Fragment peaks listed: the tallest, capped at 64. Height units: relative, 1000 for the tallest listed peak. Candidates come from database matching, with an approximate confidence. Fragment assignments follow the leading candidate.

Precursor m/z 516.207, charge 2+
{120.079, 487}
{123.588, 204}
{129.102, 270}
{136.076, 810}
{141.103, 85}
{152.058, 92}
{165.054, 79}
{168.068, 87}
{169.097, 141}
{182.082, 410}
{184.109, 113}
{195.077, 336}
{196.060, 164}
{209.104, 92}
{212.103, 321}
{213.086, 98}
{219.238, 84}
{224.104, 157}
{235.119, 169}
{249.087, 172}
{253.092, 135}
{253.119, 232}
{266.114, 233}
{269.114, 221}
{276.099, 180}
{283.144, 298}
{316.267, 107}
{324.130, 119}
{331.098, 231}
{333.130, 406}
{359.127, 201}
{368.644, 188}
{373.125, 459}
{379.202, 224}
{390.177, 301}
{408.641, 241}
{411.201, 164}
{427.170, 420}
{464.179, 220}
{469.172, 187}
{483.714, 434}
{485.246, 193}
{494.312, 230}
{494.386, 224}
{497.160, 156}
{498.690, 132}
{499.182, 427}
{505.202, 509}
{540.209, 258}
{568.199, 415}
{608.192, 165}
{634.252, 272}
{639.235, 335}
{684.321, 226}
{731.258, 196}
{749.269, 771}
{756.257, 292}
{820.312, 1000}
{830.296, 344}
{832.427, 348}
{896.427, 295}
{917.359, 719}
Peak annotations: immonium Y at 136.08, y1 at 182.08, a2 at 184.11, b2-NH3 at 195.08, b2 at 212.10, y2 at 253.12, b3-NH3 at 266.11, b3 at 283.14, int DHA at 324.13, y3 at 390.18, int DEDH at 497.16, y4 at 505.20, y5 at 634.25, y6-H2O at 731.26, y6 at 749.27, y7 at 820.31, y8 at 917.36
Candidates:
- NPADEDHAY [very strong, 99%]
Modified residues: none | Formula: C43H58N12O18 | Monoisotopic mass: 1030.3992 Da | Share of listed intensity explained: 40% | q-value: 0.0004 | Protein's organism: Homo sapiens | Measured neutral mass: 1030.399 Da | Order taken from the database: none

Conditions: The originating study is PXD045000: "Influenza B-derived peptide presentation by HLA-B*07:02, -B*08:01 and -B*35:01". Material from Homo sapiens was analysed. Sample conditions: strain: C1R.B*35:01; material: B-lymphoblastoid cells; genotype: transfected with HLA-B*35:01; treatment: uninfected; extract: HLA class I peptides immunopurified with W6/32 antibody; fraction: pool 5. Which protease was used? None; the peptides were measured undigested. MS instrument: Q Exactive.